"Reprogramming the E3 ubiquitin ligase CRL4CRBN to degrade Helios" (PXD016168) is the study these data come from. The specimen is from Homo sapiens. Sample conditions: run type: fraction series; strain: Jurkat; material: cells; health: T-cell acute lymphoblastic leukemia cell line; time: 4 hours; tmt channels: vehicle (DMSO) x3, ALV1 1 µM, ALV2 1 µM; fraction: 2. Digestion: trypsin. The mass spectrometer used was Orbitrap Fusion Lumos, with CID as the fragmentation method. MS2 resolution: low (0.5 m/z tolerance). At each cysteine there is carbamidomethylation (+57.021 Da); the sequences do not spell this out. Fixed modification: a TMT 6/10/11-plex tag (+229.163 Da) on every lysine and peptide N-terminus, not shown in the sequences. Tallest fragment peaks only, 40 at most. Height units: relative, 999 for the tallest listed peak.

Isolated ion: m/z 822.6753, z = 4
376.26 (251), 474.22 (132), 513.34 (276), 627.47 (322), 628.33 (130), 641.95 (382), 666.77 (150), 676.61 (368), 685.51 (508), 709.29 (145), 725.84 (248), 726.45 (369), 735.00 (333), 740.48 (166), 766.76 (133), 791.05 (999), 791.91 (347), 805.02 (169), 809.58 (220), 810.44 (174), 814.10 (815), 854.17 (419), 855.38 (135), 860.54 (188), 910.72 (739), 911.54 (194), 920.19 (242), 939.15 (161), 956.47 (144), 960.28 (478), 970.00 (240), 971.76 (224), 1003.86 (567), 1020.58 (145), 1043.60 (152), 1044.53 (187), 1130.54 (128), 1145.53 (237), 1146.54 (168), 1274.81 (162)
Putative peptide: EDSVSLNGNHSVLSSTVTTSSTDLNHK (99%)
Mass error: +1.2 ppm
Share of listed intensity explained: 56%
Backbone bonds with an ion: 14 of 26
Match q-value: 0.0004
Protein: Transcription factor 12 (TCF12, Q99081)
Position in protein: 471-497
Residues whose order the peaks leave open: E1-D2, S3-L6, N7-N9, S14-V17, S21-D23
Marked peaks: 376.26 [y_1], 474.22 [b_2], 513.34 [y_2], 627.47 [y_3], 628.33 [y_3 iso1], 641.95 [b_10^2], 666.77 [y_10^2], 685.51 [b_11^2], 735.00 [b_12^2], 740.48 [y_4], 854.17 [y_14^2], 860.54 [b_6], 910.72 [y_15^2], 920.19 [b_16-H2O^2], 939.15 [y_25^3], 956.47 [y_6 or b_7-H2O], 960.28 [y_16^2], 1003.86 [y_17^2], 1043.60 [y_7], 1130.54 [y_8], 1145.53 [b_9], 1146.54 [b_9 iso1], 1274.81 [b_23^2]